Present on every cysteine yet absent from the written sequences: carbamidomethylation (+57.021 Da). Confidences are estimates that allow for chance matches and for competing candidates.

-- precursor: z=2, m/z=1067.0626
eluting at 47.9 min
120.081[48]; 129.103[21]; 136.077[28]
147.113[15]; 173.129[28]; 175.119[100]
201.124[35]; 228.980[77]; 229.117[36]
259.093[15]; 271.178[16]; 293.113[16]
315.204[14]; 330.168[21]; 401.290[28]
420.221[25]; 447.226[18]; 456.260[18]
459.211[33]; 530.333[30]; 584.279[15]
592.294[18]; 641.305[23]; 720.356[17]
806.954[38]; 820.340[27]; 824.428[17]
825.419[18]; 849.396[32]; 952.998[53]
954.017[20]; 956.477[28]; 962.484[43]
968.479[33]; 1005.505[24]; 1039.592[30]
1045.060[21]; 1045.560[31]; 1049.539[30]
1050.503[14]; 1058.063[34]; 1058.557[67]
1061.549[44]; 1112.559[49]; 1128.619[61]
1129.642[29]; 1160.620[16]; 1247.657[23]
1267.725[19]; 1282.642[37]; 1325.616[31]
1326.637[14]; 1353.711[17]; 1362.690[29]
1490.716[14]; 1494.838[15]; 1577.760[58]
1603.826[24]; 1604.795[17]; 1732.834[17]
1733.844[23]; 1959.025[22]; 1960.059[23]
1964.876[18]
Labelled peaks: {"y1 +R": 175.119, "y3 +II": 401.290, "y4 +E": 530.333, "y10": 1128.619, "y15(2+)": 806.954, "y17(2+) +YE": 952.998, "b2 +VE": 229.117, "b8": 849.396, "b9 +R": 1005.505, "b15": 1603.826, "b16 +E": 1732.834, "b18 +II": 1959.025, "y2-NH3": 271.178, "y11-NH3": 1267.725, "y14-NH3": 1494.838, "a2": 201.124, "parent-H2O(2+)": 1058.063, "parent-NH3(2+)": 1058.557, "Imm-Y": 136.077, "b16 M+1": 1733.844}
Candidate: VEYETGAVRPALSTEEIIR
Estimated confidence: probable, 90%
Lower-ranked matches: nothing close
Modified residues: none
Molecular formula: C93H153N25O32
Calculated monoisotopic mass: 2132.1113 Da
Explained intensity: 38%
Residues whose order the peaks leave open: V1-E2, Y3-E4, T5-V8, P10-E15
Likely co-fragmented peptide: SLEEVSQDSVVLEQSQETK [z=2] - y1 147.113, b3 330.168, b4 459.211, y5 592.294, y6 720.356, y8 962.484, y9 1061.549, y10 1160.620, y14 1577.760

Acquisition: Recorded for this sample: organism: Metallosphaera javensis; material: whole cells; treatment: none (host monoculture). Proteolytic enzyme: trypsin. Fragment spectra were generated by HCD and measured on Orbitrap Exploris 480.